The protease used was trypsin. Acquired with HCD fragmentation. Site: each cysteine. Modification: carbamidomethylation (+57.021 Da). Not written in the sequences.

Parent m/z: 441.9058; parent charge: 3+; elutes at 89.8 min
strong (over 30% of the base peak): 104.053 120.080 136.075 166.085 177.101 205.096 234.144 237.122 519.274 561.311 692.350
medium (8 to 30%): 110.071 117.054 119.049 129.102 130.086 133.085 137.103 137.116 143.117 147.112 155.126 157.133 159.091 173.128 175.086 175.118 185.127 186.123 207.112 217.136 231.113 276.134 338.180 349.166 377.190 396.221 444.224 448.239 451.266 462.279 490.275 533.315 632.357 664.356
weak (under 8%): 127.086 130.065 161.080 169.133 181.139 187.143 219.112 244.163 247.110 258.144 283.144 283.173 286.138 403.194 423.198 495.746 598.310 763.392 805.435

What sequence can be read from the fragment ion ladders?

The precursor ion (m/z 441.9058, charge 3+) has a neutral mass of 1322.696 Da.

The y ladder begins at 19.018 (water plus a proton) and is read from the C-terminus:
y1 147.112: +128.094 = K
y2 234.144: +87.032 = S
y3 349.166: +115.022 = D
y4 448.239: +99.073 = V
y5 519.274: +71.035 = A
y6 632.357: +113.083 = L/I
y7 763.392: +131.035 = M
Interval from the last y ion to the full peptide (MH+): 560.31 = an open gap

b series read N-terminus first; origin at a proton (1.007):
b? 377.190: +376.183 = an open gap
b? 490.275: +113.085 = L/I
b? 561.311: +71.036 = A
b? 692.350: +131.039 = M
b? 805.435: +113.085 = L/I

From these steps alone: <376.183>LAMLAVDSK. L = Leu or Ile.

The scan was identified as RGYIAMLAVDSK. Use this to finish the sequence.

376.183 Da is RGY, whose residues add up to 376.186.
The whole peptide comes to 1322.702 Da, against 1322.696 measured.

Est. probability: 99%
Assigned peaks:
y1+	147.11
y2+	234.14
y3+	349.17
y3++	175.09
y4+	448.24
y5+	519.27
y6+	632.36
y7+	763.39
b3+	377.19
b4+	490.28
b5+	561.31
b6+	692.35
b7+	805.44
y1-H2O+	129.10
y1-NH3+	130.09
y3-H2O++	166.09
a4+	462.28
a5+	533.32
a6+	664.36
IA-CO internal	157.13
IA internal	185.13
AVD internal	286.14
Imm-M	104.05
Imm-Y	136.08